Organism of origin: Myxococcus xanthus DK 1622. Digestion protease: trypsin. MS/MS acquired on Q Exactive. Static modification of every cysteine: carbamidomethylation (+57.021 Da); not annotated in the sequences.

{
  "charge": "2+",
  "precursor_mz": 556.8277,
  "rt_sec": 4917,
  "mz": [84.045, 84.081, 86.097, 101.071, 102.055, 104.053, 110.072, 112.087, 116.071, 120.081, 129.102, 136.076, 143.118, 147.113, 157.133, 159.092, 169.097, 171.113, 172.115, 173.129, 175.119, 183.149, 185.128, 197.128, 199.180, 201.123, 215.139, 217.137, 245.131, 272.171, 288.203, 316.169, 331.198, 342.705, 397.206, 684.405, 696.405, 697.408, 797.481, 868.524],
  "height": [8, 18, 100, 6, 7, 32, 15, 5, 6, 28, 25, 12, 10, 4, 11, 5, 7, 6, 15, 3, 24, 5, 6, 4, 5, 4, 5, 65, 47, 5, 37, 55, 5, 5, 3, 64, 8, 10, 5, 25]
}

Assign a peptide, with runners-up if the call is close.
MIAIPAIDLR
Reliability: almost certain

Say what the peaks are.
imm(L/I) = 86.10 | a2 = 217.14 | y6 = 684.41 | b3 = 316.17 | b2 = 245.13 | y2 = 288.20 | imm(M) = 104.05 | y8 = 868.52 | y1 = 175.12 | internal IA-CO = 157.13 | internal PA = 169.10 | internal IA = 185.13 | imm(R-NH3) = 112.09 | y7 = 797.48 | y6^2 = 342.71 | internal PAID = 397.21

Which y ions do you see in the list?
y1, y2, y6, y7 and y8.

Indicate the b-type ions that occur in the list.
b2 and b3.

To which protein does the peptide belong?
1-(5-phosphoribosyl)-5-[(5-phosphoribosylamino)methylideneamino] imidazole-4-carboxamide isomerase (hisA, Q1D4M2), residues 1 to 10.

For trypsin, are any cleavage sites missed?
The peptide contains none.